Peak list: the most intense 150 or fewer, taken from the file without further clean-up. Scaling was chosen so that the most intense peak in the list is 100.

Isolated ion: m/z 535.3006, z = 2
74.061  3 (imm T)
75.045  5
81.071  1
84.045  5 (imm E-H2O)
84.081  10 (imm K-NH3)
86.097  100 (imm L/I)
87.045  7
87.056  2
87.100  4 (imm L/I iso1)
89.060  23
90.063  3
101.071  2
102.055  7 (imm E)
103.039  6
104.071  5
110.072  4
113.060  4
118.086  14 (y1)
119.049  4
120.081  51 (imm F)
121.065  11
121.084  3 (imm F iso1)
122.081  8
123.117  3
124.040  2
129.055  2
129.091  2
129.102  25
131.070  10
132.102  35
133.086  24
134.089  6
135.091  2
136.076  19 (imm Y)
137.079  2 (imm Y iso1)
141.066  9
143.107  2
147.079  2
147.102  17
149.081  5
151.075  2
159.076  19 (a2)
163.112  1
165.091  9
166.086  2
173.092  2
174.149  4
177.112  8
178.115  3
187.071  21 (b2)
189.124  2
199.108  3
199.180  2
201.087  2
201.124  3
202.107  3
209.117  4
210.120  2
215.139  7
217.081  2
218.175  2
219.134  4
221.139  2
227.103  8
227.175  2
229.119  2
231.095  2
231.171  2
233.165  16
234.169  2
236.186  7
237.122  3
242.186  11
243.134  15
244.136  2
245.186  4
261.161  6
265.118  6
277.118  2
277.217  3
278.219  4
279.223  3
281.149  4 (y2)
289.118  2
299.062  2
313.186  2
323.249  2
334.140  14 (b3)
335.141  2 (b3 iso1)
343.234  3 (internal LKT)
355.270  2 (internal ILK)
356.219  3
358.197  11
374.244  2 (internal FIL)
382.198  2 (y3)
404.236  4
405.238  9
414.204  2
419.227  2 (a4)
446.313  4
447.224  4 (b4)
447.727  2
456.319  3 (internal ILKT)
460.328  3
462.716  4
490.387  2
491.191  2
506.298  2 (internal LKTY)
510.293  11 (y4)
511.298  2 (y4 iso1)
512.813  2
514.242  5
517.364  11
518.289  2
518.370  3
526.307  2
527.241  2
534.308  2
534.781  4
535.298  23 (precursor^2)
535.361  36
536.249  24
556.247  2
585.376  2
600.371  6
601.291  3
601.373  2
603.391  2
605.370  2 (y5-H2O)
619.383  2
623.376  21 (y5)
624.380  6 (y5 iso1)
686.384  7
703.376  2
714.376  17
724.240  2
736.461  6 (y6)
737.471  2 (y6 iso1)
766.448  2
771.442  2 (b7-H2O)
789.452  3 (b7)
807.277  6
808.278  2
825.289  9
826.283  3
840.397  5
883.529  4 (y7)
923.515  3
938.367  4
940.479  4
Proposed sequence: GEFILKTYV
Match confidence: very high
Calculated monoisotopic mass: 1068.5855 Da | Intensity explained: 38% | Backbone bonds with an ion: 7 of 8 | From protein: Sentrin-specific protease 6 (SENP6, Q9GZR1) | Protein positions: 82-90 | Measured neutral mass: 1068.587 Da

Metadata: Organism: Homo sapiens. Sample details: strain: HMy2.C1R transfected with HLA-B*40:02; material: B lymphoblastoid cells; extract: HLA class I-bound peptides (W6/32 immunoaffinity, acid elution). Keep in mind that nobody digested this sample with a protease before measuring it. Recorded with HCD fragmentation (instrument: Q Exactive).